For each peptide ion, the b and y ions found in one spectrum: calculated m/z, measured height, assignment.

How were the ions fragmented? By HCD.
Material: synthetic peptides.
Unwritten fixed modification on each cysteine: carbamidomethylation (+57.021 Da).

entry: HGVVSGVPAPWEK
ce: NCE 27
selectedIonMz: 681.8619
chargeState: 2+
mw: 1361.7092
mzs: [147.113, 195.088, 294.156, 367.203, 393.224, 402.722, 451.248, 462.235, 480.257, 537.278, 544.288, 559.287, 608.809, 613.332, 630.325, 636.346, 727.377, 733.399, 804.436, 826.446, 883.467, 901.489, 970.499, 1069.568, 1087.568, 1168.636, 1216.611, 1225.658]
intensities: [0.173, 0.640, 0.738, 0.016, 0.487, 0.031, 0.062, 0.139, 0.143, 0.114, 0.010, 0.746, 0.026, 0.013, 0.057, 0.836, 1.000, 0.023, 0.530, 0.059, 0.189, 0.030, 0.464, 0.567, 0.114, 0.240, 0.132, 0.349]
ion: ["y(1)+", "b(2)+", "b(3)+", "b(8)++", "b(4)+", "b(9)++", "b(10)++", "y(3)+", "b(5)+", "b(6)+", "b(11)++", "y(4)+", "b(12)++", "y(12)++", "y(5)+", "b(7)+", "y(6)+", "b(8)+", "b(9)+", "y(7)+", "y(8)+", "b(10)+", "y(9)+", "y(10)+", "b(11)+", "y(11)+", "b(12)+", "y(12)+"]

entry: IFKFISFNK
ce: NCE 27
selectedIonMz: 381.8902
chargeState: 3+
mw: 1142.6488
mzs: [147.113, 248.132, 261.156, 261.160, 268.665, 389.255, 408.224, 442.255, 442.257, 495.256, 515.790, 536.323, 608.340, 649.407, 736.439, 755.409, 883.504, 883.508]
intensities: [0.090, 0.020, 0.327, 0.327, 0.004, 0.048, 0.166, 0.286, 0.286, 0.600, 0.394, 0.110, 0.294, 0.010, 0.006, 1.000, 0.053, 0.053]
ion: ["y(1)+", "y(4)++", "y(2)+", "b(2)+", "b(4)++", "b(3)+", "y(3)+", "y(7)++", "b(7)++", "y(4)+", "y(8)++", "b(4)+", "y(5)+", "b(5)+", "b(6)+", "y(6)+", "y(7)+", "b(7)+"]

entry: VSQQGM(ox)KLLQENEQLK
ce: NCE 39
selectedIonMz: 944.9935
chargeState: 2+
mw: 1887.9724
mzs: [147.113, 187.108, 260.197, 315.166, 388.255, 443.225, 500.246, 517.298, 631.341, 647.282, 760.384, 888.442, 888.461, 1001.526, 1001.545, 1114.610, 1242.705]
intensities: [1.000, 0.283, 0.765, 0.184, 0.333, 0.191, 0.154, 0.291, 0.564, 0.074, 0.442, 0.528, 0.528, 0.689, 0.689, 0.405, 0.172]
ion: ["y(1)+", "b(2)+", "y(2)+", "b(3)+", "y(3)+", "b(4)+", "b(5)+", "y(4)+", "y(5)+", "b(6)+", "y(6)+", "y(7)+", "b(8)+", "y(8)+", "b(9)+", "y(9)+", "y(10)+"]

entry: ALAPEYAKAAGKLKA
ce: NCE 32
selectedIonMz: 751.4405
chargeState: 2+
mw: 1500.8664
mzs: [185.128, 218.150, 256.166, 331.234, 510.814, 516.350, 575.335, 587.388, 623.861, 642.869, 658.425, 659.380, 706.917, 786.520, 857.557, 986.531, 1020.620, 1149.663, 1171.647, 1246.715, 1284.731, 1317.753]
intensities: [0.607, 0.274, 0.146, 0.080, 0.078, 0.051, 0.033, 0.050, 1.000, 0.031, 0.160, 0.398, 0.044, 0.124, 0.151, 0.037, 0.129, 0.048, 0.035, 0.339, 0.041, 0.091]
ion: ["b(2)+", "y(2)+", "b(3)+", "y(3)+", "y(10)++", "y(5)+", "y(11)++", "y(6)+", "y(12)++", "b(13)++", "y(7)+", "y(13)++", "b(14)++", "y(8)+", "y(9)+", "b(10)+", "y(10)+", "y(11)+", "b(12)+", "y(12)+", "b(13)+", "y(13)+"]

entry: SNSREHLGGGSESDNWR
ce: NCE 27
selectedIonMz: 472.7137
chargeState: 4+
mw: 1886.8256
mzs: [175.119, 202.082, 238.124, 287.633, 295.638, 339.154, 356.162, 361.198, 412.704, 433.529, 441.215, 445.215, 469.726, 475.241, 498.236, 541.752, 574.258, 590.268, 606.274, 649.790, 677.300, 707.303, 711.317, 764.325, 824.401, 881.422]
intensities: [0.191, 0.034, 0.049, 0.016, 0.030, 0.161, 0.197, 0.458, 0.190, 0.025, 0.119, 0.041, 0.157, 0.818, 0.712, 1.000, 0.068, 0.639, 0.821, 0.131, 0.556, 0.165, 0.268, 0.021, 0.114, 0.022]
ion: ["y(1)+", "b(2)+", "y(3)++", "b(5)++", "y(4)++", "y(5)++", "b(6)++", "y(2)+", "b(7)++", "b(13)+++", "b(8)++", "b(4)+", "b(9)++", "y(3)+", "b(10)++", "b(11)++", "b(5)+", "y(4)+", "b(12)++", "b(13)++", "y(5)+", "b(14)++", "b(6)+", "b(15)++", "b(7)+", "b(8)+"]

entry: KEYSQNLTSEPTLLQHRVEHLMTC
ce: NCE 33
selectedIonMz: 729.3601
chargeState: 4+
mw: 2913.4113
mzs: [179.048, 258.145, 280.096, 318.653, 375.674, 411.137, 421.208, 432.217, 482.740, 508.240, 524.221, 578.964, 636.299, 661.280, 712.350, 750.342, 768.892, 797.740, 819.416, 835.435, 863.426, 867.943, 929.446, 932.464, 964.473, 975.980, 1026.504, 1180.548, 1182.551, 1310.609]
intensities: [1.000, 0.081, 0.409, 0.029, 0.136, 0.090, 0.099, 0.088, 0.175, 0.102, 0.038, 0.094, 0.246, 0.076, 0.142, 0.524, 0.080, 0.037, 0.103, 0.039, 0.154, 0.708, 0.031, 0.042, 0.064, 0.183, 0.170, 0.038, 0.060, 0.058]
ion: ["y(1)+", "b(2)+", "y(2)+", "b(5)++", "b(6)++", "y(3)+", "b(3)+", "b(7)++", "b(8)++", "b(4)+", "y(4)+", "y(14)+++", "b(5)+", "y(5)+", "y(11)++", "b(6)+", "y(12)++", "b(20)+++", "y(13)++", "b(21)+++", "b(7)+", "y(14)++", "y(23)+++", "y(15)++", "b(8)+", "y(16)++", "y(17)++", "b(10)+", "y(9)+", "y(10)+"]

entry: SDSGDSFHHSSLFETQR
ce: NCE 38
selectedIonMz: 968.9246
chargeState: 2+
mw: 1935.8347
mzs: [175.119, 203.066, 303.178, 404.225, 533.268, 549.179, 552.775, 621.305, 680.336, 738.355, 793.420, 833.306, 867.895, 880.452, 967.484, 970.365, 1104.543, 1241.602]
intensities: [0.265, 0.098, 0.054, 0.266, 0.089, 0.094, 0.104, 0.106, 0.149, 0.040, 0.113, 0.128, 0.102, 0.303, 1.000, 0.081, 0.964, 0.234]
ion: ["y(1)+", "b(2)+", "y(2)+", "y(3)+", "y(4)+", "b(6)+", "y(9)++", "y(10)++", "y(5)+", "y(12)++", "y(6)+", "b(8)+", "y(15)++", "y(7)+", "y(8)+", "b(9)+", "y(9)+", "y(10)+"]

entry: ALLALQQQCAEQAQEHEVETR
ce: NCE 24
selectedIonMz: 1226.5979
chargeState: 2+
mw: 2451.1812
mzs: [175.119, 185.128, 276.167, 298.213, 369.250, 405.209, 482.334, 504.278, 610.392, 633.320, 738.451, 770.379, 866.509, 899.422, 921.905, 985.935, 1024.497, 1026.540, 1027.480, 1042.477, 1077.995, 1098.517, 1134.537, 1191.079, 1226.576, 1226.620, 1354.678, 1355.619, 1425.715, 1426.656, 1553.774, 1586.686, 1682.817, 1714.745, 1819.876, 1842.803, 1948.918, 1970.862]
intensities: [0.008, 0.003, 0.014, 0.005, 0.013, 0.014, 0.009, 0.014, 0.006, 0.010, 0.004, 0.018, 0.008, 0.011, 0.006, 0.005, 0.002, 0.005, 0.010, 0.014, 0.012, 0.009, 0.008, 0.003, 1.000, 1.000, 0.006, 0.007, 0.009, 0.007, 0.002, 0.008, 0.005, 0.008, 0.003, 0.006, 0.003, 0.003]
ion: ["y(1)+", "b(2)+", "y(2)+", "b(3)+", "b(4)+", "y(3)+", "b(5)+", "y(4)+", "b(6)+", "y(5)+", "b(7)+", "y(6)+", "b(8)+", "y(7)+", "y(15)++", "y(16)++", "b(18)++", "b(9)+", "y(8)+", "y(17)++", "y(18)++", "y(9)+", "y(19)++", "y(20)++", "y(10)+", "b(11)+", "b(12)+", "y(11)+", "b(13)+", "y(12)+", "b(14)+", "y(13)+", "b(15)+", "y(14)+", "b(16)+", "y(15)+", "b(17)+", "y(16)+"]

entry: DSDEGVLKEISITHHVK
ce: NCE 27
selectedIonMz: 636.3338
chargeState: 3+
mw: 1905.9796
mzs: [147.113, 203.066, 246.181, 260.653, 311.177, 318.093, 367.719, 383.240, 411.235, 447.136, 467.777, 487.227, 504.157, 520.299, 532.298, 543.769, 587.285, 596.346, 603.226, 621.347, 652.888, 694.351, 702.422, 716.310, 730.933, 734.431, 762.881, 795.454, 821.463, 831.410, 852.968, 880.944, 896.484, 934.547, 973.447, 1063.589, 1086.531, 1173.563]
intensities: [0.127, 0.289, 0.072, 0.017, 0.114, 0.208, 0.086, 0.129, 0.207, 0.108, 0.116, 0.103, 0.047, 0.181, 0.065, 0.013, 0.069, 0.177, 0.126, 0.511, 0.464, 0.015, 0.136, 0.077, 0.955, 0.175, 0.046, 0.537, 0.586, 0.151, 1.000, 0.181, 0.037, 0.081, 0.334, 0.096, 0.096, 0.088]
ion: ["y(1)+", "b(2)+", "y(2)+", "y(4)++", "y(5)++", "b(3)+", "y(6)++", "y(3)+", "y(7)++", "b(4)+", "y(8)++", "b(9)++", "b(5)+", "y(4)+", "y(9)++", "b(10)++", "b(11)++", "y(10)++", "b(6)+", "y(5)+", "y(11)++", "b(13)++", "y(12)++", "b(7)+", "y(13)++", "y(6)+", "b(14)++", "y(14)++", "y(7)+", "b(15)++", "y(15)++", "b(16)++", "y(16)++", "y(8)+", "b(9)+", "y(9)+", "b(10)+", "b(11)+"]

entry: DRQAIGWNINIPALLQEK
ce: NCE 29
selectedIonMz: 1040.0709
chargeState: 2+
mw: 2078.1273
mzs: [147.113, 272.135, 276.155, 400.194, 404.214, 471.231, 517.298, 527.775, 584.315, 584.797, 630.382, 641.337, 641.339, 689.865, 701.419, 725.383, 781.926, 798.472, 827.416, 838.468, 902.497, 911.556, 941.459, 967.018, 982.557, 1025.599, 1054.543, 1138.683, 1168.586, 1252.726, 1281.670, 1449.760, 1562.844]
intensities: [0.089, 0.043, 0.214, 0.031, 0.335, 0.085, 0.329, 0.034, 0.216, 0.102, 0.171, 0.210, 0.210, 0.033, 0.035, 0.090, 0.068, 1.000, 0.113, 0.039, 0.018, 0.084, 0.095, 0.043, 0.280, 0.086, 0.130, 0.037, 0.135, 0.032, 0.449, 0.029, 0.013]
ion: ["y(1)+", "b(2)+", "y(2)+", "b(3)+", "y(3)+", "b(4)+", "y(4)+", "b(9)++", "b(5)+", "b(10)++", "y(5)+", "b(6)+", "b(11)++", "b(12)++", "y(6)+", "b(13)++", "b(14)++", "y(7)+", "b(7)+", "b(15)++", "b(16)++", "y(8)+", "b(8)+", "b(17)++", "y(17)++", "y(9)+", "b(9)+", "y(10)+", "b(10)+", "y(11)+", "b(11)+", "b(13)+", "b(14)+"]

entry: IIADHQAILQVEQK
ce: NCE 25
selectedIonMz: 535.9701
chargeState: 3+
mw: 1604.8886
mzs: [147.113, 227.175, 252.145, 275.171, 275.653, 298.213, 316.174, 339.682, 372.716, 375.201, 404.214, 413.239, 429.258, 431.743, 488.285, 503.282, 528.806, 550.298, 552.314, 597.336, 601.848, 631.341, 654.849, 666.370, 678.357, 690.367, 730.399, 744.425, 746.910, 749.394, 857.509, 862.478, 928.546, 975.562, 1056.605, 1103.621, 1202.689]
intensities: [0.012, 0.117, 0.001, 0.031, 0.001, 0.004, 0.010, 0.013, 0.027, 0.045, 0.030, 0.001, 0.004, 0.023, 0.011, 0.073, 0.003, 0.005, 0.014, 0.068, 0.005, 0.098, 0.033, 0.001, 0.009, 1.000, 0.001, 0.143, 0.310, 0.124, 0.038, 0.083, 0.039, 0.019, 0.019, 0.009, 0.001]
ion: ["y(1)+", "b(2)+", "y(4)++", "y(2)+", "b(5)++", "b(3)+", "y(5)++", "b(6)++", "y(6)++", "b(7)++", "y(3)+", "b(4)+", "y(7)++", "b(8)++", "b(9)++", "y(4)+", "y(9)++", "b(5)+", "b(10)++", "y(10)++", "b(11)++", "y(5)+", "y(11)++", "b(12)++", "b(6)+", "y(12)++", "b(13)++", "y(6)+", "y(13)++", "b(7)+", "y(7)+", "b(8)+", "y(8)+", "b(9)+", "y(9)+", "b(10)+", "b(11)+"]